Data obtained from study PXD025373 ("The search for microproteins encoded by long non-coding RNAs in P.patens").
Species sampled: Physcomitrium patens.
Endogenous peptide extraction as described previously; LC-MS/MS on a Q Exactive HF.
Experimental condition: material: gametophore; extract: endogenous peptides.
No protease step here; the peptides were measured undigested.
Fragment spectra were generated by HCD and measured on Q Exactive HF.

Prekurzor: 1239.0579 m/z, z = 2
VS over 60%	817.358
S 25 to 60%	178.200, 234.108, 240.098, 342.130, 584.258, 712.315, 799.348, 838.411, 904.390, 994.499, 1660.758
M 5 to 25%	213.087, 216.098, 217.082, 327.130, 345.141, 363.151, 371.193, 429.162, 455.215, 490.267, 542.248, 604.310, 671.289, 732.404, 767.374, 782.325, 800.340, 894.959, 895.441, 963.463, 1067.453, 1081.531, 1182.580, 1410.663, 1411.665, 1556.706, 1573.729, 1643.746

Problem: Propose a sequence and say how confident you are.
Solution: FDKVNYAGVSTNNYSPDELEQS, confident, 99%

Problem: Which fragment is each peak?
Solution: 213.087 internal PD | 216.098 y2-H2O | 217.082 y2-NH3 | 234.108 y2 | 342.130 internal PDE | 345.141 y3-H2O | 363.151 y3 | 371.193 internal LEQ | 429.162 internal SPDE | 455.215 internal PDEL | 490.267 b4 | 584.258 internal PDELE | 604.310 b5 | 712.315 internal PDELEQ | 767.374 b6 | 799.348 y7-H2O | 817.358 y7 | 838.411 b7 | 904.390 y8 | 994.499 b9 | 1067.453 y9 | 1081.531 b10 | 1182.580 b11 | 1410.663 b13 | 1411.665 b13 iso1 | 1556.706 b14-NH3 | 1573.729 b14 | 1643.746 b15-NH3 | 1660.758 b15

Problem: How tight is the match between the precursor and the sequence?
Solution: Theoretical m/z = 1239.0588, thus error = -0.7 ppm.

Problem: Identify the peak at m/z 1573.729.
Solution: Peak at m/z 1573.729, assigned b14: the first 14 residues (FDKVNYAGVSTNNY), charge 1+.

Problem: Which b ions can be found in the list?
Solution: b4, b5, b6, b7, b9, b10, b11, b13, b14 and b15.